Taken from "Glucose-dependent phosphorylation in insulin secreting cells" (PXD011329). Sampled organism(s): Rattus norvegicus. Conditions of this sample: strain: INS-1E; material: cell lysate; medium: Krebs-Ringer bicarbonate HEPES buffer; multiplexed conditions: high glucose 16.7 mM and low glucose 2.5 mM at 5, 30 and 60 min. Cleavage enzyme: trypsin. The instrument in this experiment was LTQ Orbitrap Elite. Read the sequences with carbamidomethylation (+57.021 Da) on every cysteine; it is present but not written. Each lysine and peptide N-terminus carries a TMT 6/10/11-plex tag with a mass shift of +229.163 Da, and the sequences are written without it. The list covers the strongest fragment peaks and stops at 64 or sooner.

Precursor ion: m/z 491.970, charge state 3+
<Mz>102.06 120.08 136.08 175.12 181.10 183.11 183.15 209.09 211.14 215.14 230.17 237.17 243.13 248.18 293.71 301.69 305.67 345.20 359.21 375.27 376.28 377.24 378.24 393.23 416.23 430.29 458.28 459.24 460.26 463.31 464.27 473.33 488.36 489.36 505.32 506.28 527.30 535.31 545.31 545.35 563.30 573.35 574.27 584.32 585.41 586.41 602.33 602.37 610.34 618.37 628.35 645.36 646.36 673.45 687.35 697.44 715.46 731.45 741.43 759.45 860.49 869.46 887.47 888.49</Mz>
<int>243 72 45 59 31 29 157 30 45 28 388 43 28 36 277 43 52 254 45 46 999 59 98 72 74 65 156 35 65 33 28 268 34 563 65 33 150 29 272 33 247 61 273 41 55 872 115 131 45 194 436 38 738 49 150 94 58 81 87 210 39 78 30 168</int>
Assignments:
| m/z | ion |
|---|---|
| 376.28 | y1+ |
| 586.41 | y3+ |
| 646.36 | b4+ |
| 489.36 | y2+ |
| 628.35 | b4-H2O+ |
| 230.17 | whole tag |
| 293.71 | y3++ |
| 545.31 | b3+ |
| 345.20 | b1+ |
| 102.06 | Imm-E |
| 759.45 | b5+ |
| 618.37 | a4+ |
| 888.49 | b6+ |
| 183.15 | internal PL-CO |
| 458.28 | b2+ |
| 527.30 | b3-H2O+ |
| 697.44 | y4-H2O+ |
| 741.43 | b5-H2O+ |
| 731.45 | a5+ |
| 430.29 | a2+ |
| 377.24 | y8+++ |
| 211.14 | internal PL |
| 860.49 | a6+ |
| 215.14 | internal TI |
| 243.13 | internal IE |
Proposed peptides:
  DLSTIEPLK, about even, 50%
  DISTLEPLK, about even, 50%
Neutral mass: 1472.888 Da